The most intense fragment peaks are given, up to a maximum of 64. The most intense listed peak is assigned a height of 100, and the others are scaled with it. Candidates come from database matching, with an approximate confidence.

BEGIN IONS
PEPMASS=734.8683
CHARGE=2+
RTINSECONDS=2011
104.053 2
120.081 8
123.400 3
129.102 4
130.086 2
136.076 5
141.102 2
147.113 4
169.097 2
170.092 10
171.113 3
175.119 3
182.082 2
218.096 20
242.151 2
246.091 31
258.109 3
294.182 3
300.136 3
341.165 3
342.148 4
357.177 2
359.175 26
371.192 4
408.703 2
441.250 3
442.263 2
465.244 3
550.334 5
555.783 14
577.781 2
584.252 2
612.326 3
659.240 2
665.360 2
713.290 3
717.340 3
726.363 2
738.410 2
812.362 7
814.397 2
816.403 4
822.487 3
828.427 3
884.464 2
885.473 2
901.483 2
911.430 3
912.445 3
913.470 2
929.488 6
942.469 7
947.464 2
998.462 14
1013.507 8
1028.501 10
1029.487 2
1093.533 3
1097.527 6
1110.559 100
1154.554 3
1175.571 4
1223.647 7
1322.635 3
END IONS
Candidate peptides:
  NMLPANYDRVLY, very high, 99%
Modified residues: none; Calculated monoisotopic mass: 1467.7180 Da; Precursor error: +2.7 ppm; Species: Cellulophaga lytica; Neutral mass: 1467.722 Da; Order taken from the database: N1-M2, R9-L11
Annotated peaks: y1 182.082, y4 550.334, y5 665.360, y6 828.427, y7 942.469, y8 1013.507, y9 1110.559, y9(2+) 555.783, y10 1223.647, y10(2+) 612.326, b2 246.091, b3 359.175, y9-NH3 1093.533, b3-H2O 341.165, b3-NH3 342.148, a2 218.096, internal PA-CO 141.102, internal PA 169.097, M immonium 104.053, Y immonium 136.076
Likely interfering peptide: LGAEVSVVEYMDR/2 at m/z 734.36, with b2 171.113, y1 175.119, b3 242.151, b4 371.192, y4 584.252, y5 713.290, y6 812.362, y7 911.430, y8 998.462, y9 1097.527

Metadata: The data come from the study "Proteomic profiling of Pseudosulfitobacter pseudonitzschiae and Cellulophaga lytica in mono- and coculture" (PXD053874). Species listed for the study: Cellulophaga lytica and Pseudosulfitobacter pseudonitzschiae. Sample conditions: material: cells from agar colonies; medium: RMAR agar (1.2% agar). Proteolysis was carried out with trypsin. Fragmentation by HCD; spectra measured on Orbitrap Exploris 480.